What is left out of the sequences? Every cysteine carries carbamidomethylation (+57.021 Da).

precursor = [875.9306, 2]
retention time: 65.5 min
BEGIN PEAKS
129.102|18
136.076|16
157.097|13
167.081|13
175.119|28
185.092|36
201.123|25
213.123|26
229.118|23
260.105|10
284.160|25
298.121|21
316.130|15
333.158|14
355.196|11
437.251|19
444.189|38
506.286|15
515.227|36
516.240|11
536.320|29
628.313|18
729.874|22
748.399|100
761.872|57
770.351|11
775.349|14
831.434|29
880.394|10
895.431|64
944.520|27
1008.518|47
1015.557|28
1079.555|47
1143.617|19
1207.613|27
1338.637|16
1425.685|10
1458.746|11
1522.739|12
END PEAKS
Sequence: VEPSMQAIM(+15.99)PDVYVR (0.99)
Modified residues: oxidation on M9
Explained intensity: 83%
Cleavages seen: 10 of 14
Source protein: Uncharacterized protein (Esi_0083_0067, D7G7I4)
Protein positions: 43-57
Protein's organism: Ectocarpus siliculosus
Residues whose order the peaks leave open: V1-E2, S4-M5, P10-D11, Y13-V14
Fragment annotation:
BEGIN PEAKS
129.102|18 = none
136.076|16 = immonium Y
157.097|13 = internal PS-28
167.081|13 = internal PS-18
175.119|28 = y1
185.092|36 = internal PS
201.123|25 = a2
213.123|26 = none
229.118|23 = b2
260.105|10 = internal MQ
284.160|25 = none
298.121|21 = internal PSM-18
316.130|15 = internal PSM
333.158|14 = none
355.196|11 = none
437.251|19 = y3
444.189|38 = internal PSMQ
506.286|15 = none
515.227|36 = internal PSMQA
516.240|11 = none
536.320|29 = y4
628.313|18 = internal PSMQAI
729.874|22 = y13-64^2
748.399|100 = y6
761.872|57 = y13^2
770.351|11 = none
775.349|14 = none
831.434|29 = y7-64
880.394|10 = none
895.431|64 = y7
944.520|27 = y8-64
1008.518|47 = y8
1015.557|28 = y9-64
1079.555|47 = y9
1143.617|19 = y10-64
1207.613|27 = y10
1338.637|16 = none
1425.685|10 = y12
1458.746|11 = y13-64
1522.739|12 = y13
END PEAKS

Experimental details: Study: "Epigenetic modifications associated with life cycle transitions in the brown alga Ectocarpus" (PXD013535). Origin (species): Ectocarpus siliculosus. Experimental condition: strain: Ec32; material: histones from isolated nuclei; extract: acid-extracted histones, SDS-PAGE gel band, protease digest. Digested with trypsin. Mass spectrometer Q Exactive HF-X, fragmentation HCD.